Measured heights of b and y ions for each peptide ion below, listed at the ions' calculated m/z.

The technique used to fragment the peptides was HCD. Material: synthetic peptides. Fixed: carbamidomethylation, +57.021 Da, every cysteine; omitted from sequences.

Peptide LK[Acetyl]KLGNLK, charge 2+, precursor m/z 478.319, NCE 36
147.113,879 "y1"
260.197,370 "y2"
284.197,709 "b2"
374.240,180 "y3"
412.292,500 "b3"
421.777,969 "y7++"
431.261,789 "y4"
525.376,60 "b4"
544.345,999 "y5"
696.440,320 "b6"
842.546,290 "y7"

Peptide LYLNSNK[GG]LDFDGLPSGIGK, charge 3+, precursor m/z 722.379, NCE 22
147.113,10 "y1"
204.134,110 "y2"
277.155,599 "b2"
279.666,80 "y6++"
317.218,10 "y3"
374.240,20 "y4"
390.239,140 "b3"
461.272,20 "y5"
474.251,20 "b7++"
495.766,80 "y10++"
504.282,70 "b4"
530.793,30 "b8++"
553.280,20 "y11++"
558.325,999 "y6"
588.306,200 "b9++"
591.314,30 "b5"
609.822,40 "y12++"
661.841,70 "b10++"
671.409,40 "y7"
705.357,30 "b6"
719.354,170 "b11++"
728.430,350 "y8"
730.891,50 "y13++"
747.865,110 "b12++"
787.912,80 "y14++"
804.407,140 "b13++"
831.428,170 "y15++"
843.457,260 "y9"
888.450,360 "y16++"
944.992,829 "y17++"
947.495,60 "b7"
981.502,20 "b17++"
990.525,160 "y10"
1026.523,110 "y18++"
1060.579,40 "b8"
1105.552,170 "y11"
1175.605,50 "b9"
1218.636,50 "y12"
1494.722,10 "b12"
1607.806,10 "b13"

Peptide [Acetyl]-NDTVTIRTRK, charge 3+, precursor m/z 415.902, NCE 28
272.088,30 "b2"
280.685,10 "y4++"
337.227,40 "y5++"
387.751,450 "y6++"
437.285,789 "y7++"
487.809,420 "y8++"
545.322,999 "y9++"

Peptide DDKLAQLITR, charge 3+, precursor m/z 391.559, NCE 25
175.119,120 "y1"
195.129,90 "y3++"
231.061,70 "b2"
251.671,50 "y4++"
276.167,599 "y2"
336.172,100 "b6++"
359.156,50 "b3"
389.251,999 "y3"
471.808,90 "y8++"
472.240,150 "b4"
502.335,729 "y4"
529.322,40 "y9++"
543.277,250 "b5"
630.393,40 "y5"
671.336,290 "b6"
701.430,30 "y6"
784.420,120 "b7"

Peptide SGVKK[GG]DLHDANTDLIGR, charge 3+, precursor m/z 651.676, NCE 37
145.061,90 "b2"
175.119,230 "y1"
232.140,190 "y2"
244.129,80 "b3"
345.224,170 "y3"
372.224,30 "b4"
458.309,719 "y4"
490.270,110 "b8++"
547.783,260 "b9++"
556.278,270 "y10++"
573.336,260 "y5"
583.302,90 "b10++"
612.820,90 "y11++"
614.362,70 "b5"
640.323,60 "b11++"
670.334,70 "y12++"
674.383,330 "y6"
729.389,190 "b6"
748.360,120 "b13++"
788.426,470 "y7"
791.403,220 "y13++"
842.473,160 "b7"
855.450,180 "y14++"
859.463,809 "y8"
904.984,20 "y15++"
974.490,999 "y9"
1111.549,210 "y10"
1224.633,70 "y11"
1339.660,70 "y12"

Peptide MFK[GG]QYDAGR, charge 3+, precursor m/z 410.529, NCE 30
152.092,10 "y3++"
175.119,160 "y1"
232.140,230 "y2"
261.131,30 "b3++"
279.116,70 "b2"
291.138,20 "y5++"
303.178,999 "y3"
325.160,10 "b4++"
418.204,889 "y4"
476.236,100 "y7++"
521.254,200 "b3"
549.770,50 "y8++"
581.268,619 "y5"
649.313,50 "b4"
709.326,380 "y6"
951.464,20 "y7"

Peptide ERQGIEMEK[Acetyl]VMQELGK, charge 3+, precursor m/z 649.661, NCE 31
147.113,100 "y1"
204.134,270 "y2"
317.218,220 "y3"
446.261,160 "y4"
471.231,80 "b4"
572.277,210 "b9++"
574.320,280 "y5"
584.315,250 "b5"
705.360,999 "y6"
713.358,609 "b6"
804.428,679 "y7"
844.398,350 "b7"
973.441,270 "b8"
974.534,330 "y8"
1103.577,150 "y9"
1143.546,260 "b9"
1242.615,120 "b10"
1373.655,30 "b11"

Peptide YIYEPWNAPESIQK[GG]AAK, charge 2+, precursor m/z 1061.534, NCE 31
147.113,30 "y1"
218.150,50 "y2"
277.155,529 "b2"
289.187,100 "y3"
440.218,250 "b3"
531.325,120 "y4"
543.301,40 "y9++"
569.261,110 "b4"
578.820,10 "y10++"
659.383,130 "y5"
666.313,20 "b5"
728.881,40 "y12++"
772.468,50 "y6"
777.407,460 "y13++"
841.928,30 "y14++"
852.393,30 "b6"
859.500,110 "y7"
923.460,20 "y15++"
966.436,30 "b7"
988.542,30 "y8"
1037.473,60 "b8"
1085.595,999 "y9"
1156.632,310 "y10"
1270.675,220 "y11"
1456.754,50 "y12"
1553.807,350 "y13"
1682.850,20 "y14"

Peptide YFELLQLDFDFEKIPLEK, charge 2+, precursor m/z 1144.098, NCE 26
147.113,100 "y1"
276.155,170 "y2"
311.139,90 "b2"
440.182,170 "b3"
486.292,999 "y4"
553.266,220 "b4"
599.376,100 "y5"
666.350,110 "b5"
727.471,80 "y6"
794.408,130 "b6"
811.427,110 "y13++"
867.969,110 "y14++"
907.492,120 "b7"
924.511,180 "y15++"
989.033,80 "y16++"
1003.582,90 "y8"
1022.519,90 "b8"
1118.609,50 "y9"
1265.678,130 "y10"
1380.705,190 "y11"
1493.789,120 "y12"
1560.726,40 "b12"
1621.847,100 "y13"
1801.905,230 "b14"

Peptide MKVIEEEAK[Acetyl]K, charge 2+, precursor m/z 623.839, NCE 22
147.113,100 "y1"
260.143,529 "b2"
317.218,20 "y2"
359.211,350 "b3"
388.255,70 "y3"
472.295,140 "b4"
517.298,90 "y4"
558.319,160 "y9++"
601.338,120 "b5"
646.341,180 "y5"
730.380,40 "b6"
775.383,400 "y6"
859.423,70 "b7"
888.467,669 "y7"
987.536,999 "y8"
1100.566,140 "b9"

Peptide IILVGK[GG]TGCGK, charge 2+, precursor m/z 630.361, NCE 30
147.113,90 "y1"
204.134,40 "y2"
227.175,729 "b2"
340.259,350 "b3"
364.165,30 "y3"
382.690,10 "y6++"
411.200,50 "y7++"
421.186,110 "y4"
439.328,30 "b4"
460.735,110 "y8++"
517.277,320 "y9++"
522.234,220 "y5"
573.819,110 "y10++"
738.487,10 "b6"
764.372,110 "y6"
821.393,999 "y7"
920.462,659 "y8"
1033.546,719 "y9"
1146.630,40 "y10"

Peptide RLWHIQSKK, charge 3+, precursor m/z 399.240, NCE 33
147.113,471 "y1"
270.192,114 "b2"
275.208,100 "y2"
297.169,357 "b4++"
353.711,128 "b5++"
362.240,114 "y3"
417.740,143 "b6++"
456.272,171 "b3"
490.298,171 "y4"
593.331,999 "b4"
603.382,128 "y5"
706.415,271 "b5"
834.473,100 "b6"